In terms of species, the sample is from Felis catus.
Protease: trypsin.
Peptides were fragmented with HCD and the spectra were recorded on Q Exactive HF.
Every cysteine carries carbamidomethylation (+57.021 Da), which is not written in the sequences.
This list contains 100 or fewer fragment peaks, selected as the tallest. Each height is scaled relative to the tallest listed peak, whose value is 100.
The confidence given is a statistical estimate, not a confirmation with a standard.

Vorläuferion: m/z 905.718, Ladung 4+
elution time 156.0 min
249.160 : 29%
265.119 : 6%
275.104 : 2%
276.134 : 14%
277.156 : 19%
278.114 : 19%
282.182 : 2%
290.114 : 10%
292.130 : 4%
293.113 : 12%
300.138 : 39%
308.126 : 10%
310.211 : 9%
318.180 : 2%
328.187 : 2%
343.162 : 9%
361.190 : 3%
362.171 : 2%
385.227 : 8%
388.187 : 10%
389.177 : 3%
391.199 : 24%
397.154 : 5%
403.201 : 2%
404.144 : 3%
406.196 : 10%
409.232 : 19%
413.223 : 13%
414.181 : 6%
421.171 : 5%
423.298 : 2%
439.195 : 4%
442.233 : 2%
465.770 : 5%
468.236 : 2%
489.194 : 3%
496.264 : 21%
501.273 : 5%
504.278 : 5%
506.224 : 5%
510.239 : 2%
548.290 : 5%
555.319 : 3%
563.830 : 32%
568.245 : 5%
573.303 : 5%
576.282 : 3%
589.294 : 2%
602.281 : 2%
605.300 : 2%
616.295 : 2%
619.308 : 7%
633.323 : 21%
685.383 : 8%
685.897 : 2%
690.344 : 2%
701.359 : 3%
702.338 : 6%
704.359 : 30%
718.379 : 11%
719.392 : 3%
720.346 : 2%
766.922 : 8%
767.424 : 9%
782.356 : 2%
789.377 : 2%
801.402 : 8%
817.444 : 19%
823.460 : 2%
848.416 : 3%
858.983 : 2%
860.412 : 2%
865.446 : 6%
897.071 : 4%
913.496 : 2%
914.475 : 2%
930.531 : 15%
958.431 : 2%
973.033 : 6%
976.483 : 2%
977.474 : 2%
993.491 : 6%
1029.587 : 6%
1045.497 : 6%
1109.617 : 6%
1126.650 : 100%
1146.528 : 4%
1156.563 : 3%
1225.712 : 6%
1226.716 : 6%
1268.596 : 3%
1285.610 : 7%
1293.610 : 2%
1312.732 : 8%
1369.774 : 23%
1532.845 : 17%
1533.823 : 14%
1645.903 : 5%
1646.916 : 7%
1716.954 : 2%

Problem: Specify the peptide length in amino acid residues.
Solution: Length: 31 residues.

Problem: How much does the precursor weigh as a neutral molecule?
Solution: Computed: 3618.843 Da. Method: (m/z − 1.00728) × 4.

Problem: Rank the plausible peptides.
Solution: {"LYNLDVFQYELYNPMALYGSVPVLLAHSPHR": "99%"}

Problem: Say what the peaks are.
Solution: 1126.650 is y10+, 300.138 is internal-PMA, 563.830 is y10++, 704.359 is y6+, 249.160 is a2+, 391.199 is b3+, 1369.774 is y13+, 633.323 is y5+, 496.264 is y4+, 409.232 is y3+, 278.114 is internal-YN, 817.444 is y7+, 277.156 is b2+, 1532.845 is y14+, 930.531 is y8+, 276.134 is internal-FQ, 413.223 is internal-PMAL, 293.113 is internal-YE, 718.379 is b6+, 406.196 is internal-YEL, 388.187 is internal-YEL-H2O, 290.114 is internal-YGS-H2O, 308.126 is internal-YGS, 343.162 is internal-NLD, 310.211 is internal-PVL, 767.424 is y14++ 13C, 685.383 is y13++, 766.922 is y14++, 1312.732 is y12+, 1646.916 is y15+ 13C, 619.308 is b5+, 1285.610 is b10+, 973.033 is y18++, 1226.716 is y11+ 13C, 1225.712 is y11+, 993.491 is b8+, 1109.617 is y10-NH3+, 414.181 is internal-NPMA, 865.446 is b7+, 1029.587 is y9+, 265.119 is internal-YE-CO, 568.245 is internal-FQYE, 465.770 is y8++, 1645.903 is y15+, 506.224 is internal-YNLD, 504.278 is b4+, 421.171 is internal-QYE, 439.195 is internal-FQY, 292.130 is internal-QY, 848.416 is b7-NH3+, 576.282 is internal-PMALY, 555.319 is y10-NH3++, 701.359 is b6-NH3+, 1268.596 is b10-NH3+, 1156.563 is b9+, 362.171 is internal-DVF, 858.983 is y16++, 328.187 is internal-LDV, 602.281 is b5-NH3+, 275.104 is internal-YE-H2O, 976.483 is b8-NH3+, 913.496 is y8-NH3+, 442.233 is internal-NLDV, 1716.954 is y16+, 616.295 is y5-NH3+, 423.298 is internal-PVLL, 823.460 is y15++

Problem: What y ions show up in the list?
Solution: y3, y4, y5, y6, y7, y8, y9, y10, y11, y12, y13, y14, y15, y16 and y18.

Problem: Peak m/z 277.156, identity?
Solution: m/z 277.156 corresponds to b2+, i.e. the first 2 residues (LY), charge 1+.

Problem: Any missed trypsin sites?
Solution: None present.

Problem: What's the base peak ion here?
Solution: m/z 1126.650 is assigned as y10+, that is, the last 10 residues (PVLLAHSPHR), charge 1+.